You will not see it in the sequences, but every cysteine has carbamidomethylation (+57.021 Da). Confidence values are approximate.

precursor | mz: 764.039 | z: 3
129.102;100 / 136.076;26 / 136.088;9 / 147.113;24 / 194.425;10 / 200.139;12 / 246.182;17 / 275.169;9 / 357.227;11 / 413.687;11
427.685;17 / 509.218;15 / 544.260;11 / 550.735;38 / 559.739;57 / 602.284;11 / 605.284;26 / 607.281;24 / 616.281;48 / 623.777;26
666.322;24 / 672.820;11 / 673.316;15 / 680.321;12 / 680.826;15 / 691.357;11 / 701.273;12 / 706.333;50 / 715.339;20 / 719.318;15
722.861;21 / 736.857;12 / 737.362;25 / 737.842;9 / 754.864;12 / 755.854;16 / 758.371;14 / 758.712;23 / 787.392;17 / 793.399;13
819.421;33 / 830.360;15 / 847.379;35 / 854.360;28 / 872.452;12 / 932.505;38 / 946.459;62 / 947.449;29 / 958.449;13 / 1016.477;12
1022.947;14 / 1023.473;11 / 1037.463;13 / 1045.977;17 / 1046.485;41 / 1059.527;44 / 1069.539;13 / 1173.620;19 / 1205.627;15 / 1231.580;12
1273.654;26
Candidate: AKEEDSGHYTIIVQNEDDVK [probable]
Molecular formula: C97H152N26O38 | Calculated mass: 2289.0761 Da | Matched intensity: 56% | Source protein: Platelet-derived growth factor receptor alpha (Pdgfra, P26618) | Residues: 384-403 | Taxon: Mus musculus | Precursor neutral mass: 2289.095 Da | Order not shown by the fragments: A1-K2, E3-G7, E16-D18
Annotated peaks: 129.102 is y1-H2O | 946.459 is y8 | 559.739 is b10++ | 616.281 is b11++ | 1059.527 is y9 | 1046.485 is y18++ iso1 | 550.735 is b10-H2O++ | 847.379 is y7 | 854.360 is b8 | 1273.654 is y11 | 136.076 is Y immonium | 605.284 is y5 | 147.113 is y1 | 607.281 is b11-H2O++ | 787.392 is y13++ | 427.685 is b8++ | 1045.977 is y18++ | 246.182 is y2 | 673.316 is b12++ iso1 | 830.360 is y7-NH3 | 719.318 is y6 | 509.218 is b9++ | 1022.947 is b18++ | 1037.463 is y18-NH3++ | 200.139 is b2 | 672.820 is b12++

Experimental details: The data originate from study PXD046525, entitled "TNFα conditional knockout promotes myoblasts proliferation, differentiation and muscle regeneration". Sample origin: Mus musculus. Conditions of this sample: material: primary myoblasts; genotype: floxed control (Tnf flox); time: 2 days differentiation; extract: nuclear protein fraction. Peptides were generated by digestion with trypsin. Instrument and fragmentation method: Orbitrap Exploris 480, HCD.